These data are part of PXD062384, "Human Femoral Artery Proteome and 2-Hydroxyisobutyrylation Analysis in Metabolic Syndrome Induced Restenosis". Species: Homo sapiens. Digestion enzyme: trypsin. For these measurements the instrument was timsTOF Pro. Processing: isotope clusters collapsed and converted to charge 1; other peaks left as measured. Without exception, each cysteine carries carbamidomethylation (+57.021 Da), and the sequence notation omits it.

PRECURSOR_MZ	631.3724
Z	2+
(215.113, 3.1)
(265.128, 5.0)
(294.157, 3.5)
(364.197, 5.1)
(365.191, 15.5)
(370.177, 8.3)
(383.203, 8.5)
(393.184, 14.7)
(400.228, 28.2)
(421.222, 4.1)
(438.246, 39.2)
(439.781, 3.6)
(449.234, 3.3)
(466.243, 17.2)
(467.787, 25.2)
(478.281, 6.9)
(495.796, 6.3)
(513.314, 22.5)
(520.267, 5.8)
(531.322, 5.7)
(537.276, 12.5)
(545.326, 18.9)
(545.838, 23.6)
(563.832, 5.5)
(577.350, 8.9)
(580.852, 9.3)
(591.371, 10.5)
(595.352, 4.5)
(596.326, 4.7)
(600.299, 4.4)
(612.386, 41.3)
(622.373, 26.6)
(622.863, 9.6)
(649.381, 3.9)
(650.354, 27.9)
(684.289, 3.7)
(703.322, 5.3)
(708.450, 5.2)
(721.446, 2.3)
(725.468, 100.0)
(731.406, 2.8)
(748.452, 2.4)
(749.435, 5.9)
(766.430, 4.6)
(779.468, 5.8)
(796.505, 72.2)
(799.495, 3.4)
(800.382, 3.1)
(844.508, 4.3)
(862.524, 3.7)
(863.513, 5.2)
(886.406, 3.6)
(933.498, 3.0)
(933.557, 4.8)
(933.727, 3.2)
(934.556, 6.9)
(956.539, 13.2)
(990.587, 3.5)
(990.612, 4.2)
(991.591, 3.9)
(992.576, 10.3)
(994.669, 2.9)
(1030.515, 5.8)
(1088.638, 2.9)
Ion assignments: 400.228 (y4), 513.314 (y5), 612.386 (y6), 725.468 (y7), 796.505 (y8), 933.557 (y9), 990.587 (y10), 495.796 (y10(2+)), 545.326 (y11(2+)), 580.852 (y12(2+)), 466.243 (b5), 537.276 (b6), 650.354 (b7), 749.435 (b8), 862.524 (b9), 215.113 (y2-NH3), 383.203 (y4-NH3), 595.352 (y6-NH3), 708.450 (y7-NH3), 779.468 (y8-NH3), 731.406 (b8-H2O), 844.508 (b9-H2O), 438.246 (a5), 622.373 (parent-H2O(2+)), 622.863 (parent-NH3(2+)), 294.157 (int(VGH)), 365.191 (int(AVGH)), 991.591 (y10 M+1)
Interpretation: TAVGHALVLPAGR (confidence 0.99)
Error: -0.0 ppm | Share of listed intensity explained: 68% | Cleavages seen: 9 of 12 | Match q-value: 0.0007 | Protein's organism: Homo sapiens | Precursor neutral mass: 1260.730 Da | Cleavage: one end was not made by the enzyme